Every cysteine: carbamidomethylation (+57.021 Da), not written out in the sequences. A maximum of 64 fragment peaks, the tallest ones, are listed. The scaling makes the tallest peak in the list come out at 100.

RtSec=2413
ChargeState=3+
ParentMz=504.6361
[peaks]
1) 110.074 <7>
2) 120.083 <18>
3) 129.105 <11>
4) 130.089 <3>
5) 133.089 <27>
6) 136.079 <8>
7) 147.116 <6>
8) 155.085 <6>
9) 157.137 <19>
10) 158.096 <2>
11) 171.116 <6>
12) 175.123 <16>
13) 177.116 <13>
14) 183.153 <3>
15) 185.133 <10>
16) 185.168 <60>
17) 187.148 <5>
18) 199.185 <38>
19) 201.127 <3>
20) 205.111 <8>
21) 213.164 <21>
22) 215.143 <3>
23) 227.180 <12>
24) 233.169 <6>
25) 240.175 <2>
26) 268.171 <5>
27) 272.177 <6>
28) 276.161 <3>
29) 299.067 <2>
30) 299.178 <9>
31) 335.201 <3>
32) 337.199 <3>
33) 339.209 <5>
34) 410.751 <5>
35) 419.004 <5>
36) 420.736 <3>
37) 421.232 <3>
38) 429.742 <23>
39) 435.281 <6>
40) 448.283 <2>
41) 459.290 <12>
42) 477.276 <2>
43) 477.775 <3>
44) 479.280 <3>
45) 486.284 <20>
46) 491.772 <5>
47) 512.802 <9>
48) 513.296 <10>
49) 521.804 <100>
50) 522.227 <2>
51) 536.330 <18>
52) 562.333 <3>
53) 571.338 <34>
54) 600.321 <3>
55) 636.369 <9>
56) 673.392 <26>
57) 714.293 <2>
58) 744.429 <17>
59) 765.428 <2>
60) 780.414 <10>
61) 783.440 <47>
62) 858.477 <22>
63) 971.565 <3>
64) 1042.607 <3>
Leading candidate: TRIVALNAHTFLR - very likely
Modified residues: none | Calculated mass: 1510.8732 Da | Precursor mass error: +8.7 ppm | Matched intensity: 45% | Observed mass: 1510.886 Da
Peaks accounted for:
m/z 175.123: y(1)+
m/z 435.281: y(3)+
m/z 536.330: y(4)+
m/z 673.392: y(5)+
m/z 337.199: y(5)++
m/z 744.429: y(6)+
m/z 858.477: y(7)+
m/z 429.742: y(7)++
m/z 971.565: y(8)+
m/z 486.284: y(8)++
m/z 1042.607: y(9)+
m/z 521.804: y(9)++
m/z 571.338: y(10)++
m/z 158.096: y(1)-NH3+
m/z 420.736: y(7)-H2O++
m/z 477.276: y(8)-H2O++
m/z 477.775: y(8)-NH3++
m/z 512.802: y(9)-H2O++
m/z 562.333: y(10)-H2O++
m/z 299.178: internal ALN
m/z 110.074: Imm-H
m/z 120.083: Imm-F

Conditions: Sample: Homo sapiens. How were the ions fragmented? By HCD.